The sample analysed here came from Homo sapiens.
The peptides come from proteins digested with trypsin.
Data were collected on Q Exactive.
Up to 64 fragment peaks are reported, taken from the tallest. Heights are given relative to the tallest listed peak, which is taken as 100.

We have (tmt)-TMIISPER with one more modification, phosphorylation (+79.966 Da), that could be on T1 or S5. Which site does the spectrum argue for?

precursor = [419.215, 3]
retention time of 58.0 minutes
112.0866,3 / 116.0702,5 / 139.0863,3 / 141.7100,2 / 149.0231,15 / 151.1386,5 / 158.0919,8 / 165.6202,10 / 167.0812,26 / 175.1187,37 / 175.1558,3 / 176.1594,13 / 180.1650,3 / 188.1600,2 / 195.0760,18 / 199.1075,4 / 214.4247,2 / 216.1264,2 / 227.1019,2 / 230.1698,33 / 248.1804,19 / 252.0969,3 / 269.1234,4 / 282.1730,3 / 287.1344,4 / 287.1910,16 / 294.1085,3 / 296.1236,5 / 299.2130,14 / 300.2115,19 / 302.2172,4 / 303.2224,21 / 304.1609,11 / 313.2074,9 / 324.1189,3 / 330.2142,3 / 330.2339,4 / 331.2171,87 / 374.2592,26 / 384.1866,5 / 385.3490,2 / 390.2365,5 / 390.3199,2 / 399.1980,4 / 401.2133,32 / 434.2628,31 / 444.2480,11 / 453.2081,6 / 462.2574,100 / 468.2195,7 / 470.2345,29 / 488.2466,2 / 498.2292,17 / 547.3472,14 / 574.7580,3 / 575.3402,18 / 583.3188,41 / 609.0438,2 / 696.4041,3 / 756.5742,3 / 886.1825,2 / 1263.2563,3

S5 fits b1 at 331.2171, b2 at 462.2574 and b3 at 575.3402; the alternative, T1, fails to. It is on S5, making the peptide (tmt)-TMIIS(ph)PER.

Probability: 99%
Peaks accounted for: 112.0866 (imm R-NH3); 158.0919 (y1-NH3); 175.1187 (y1); 199.1075 (int(PE-CO)); 227.1019 (int(PE)); 230.1698 (whole tag); 287.1344 (y2-NH3); 303.2224 (a1); 304.1609 (y2); 331.2171 (b1); 384.1866 (y3-NH3); 401.2133 (y3); 434.2628 (a2); 444.2480 (b2-H2O); 462.2574 (b2); 470.2345 (y4-H3PO4); 547.3472 (a3); 575.3402 (b3); 583.3188 (y5-H3PO4); 696.4041 (y6-H3PO4)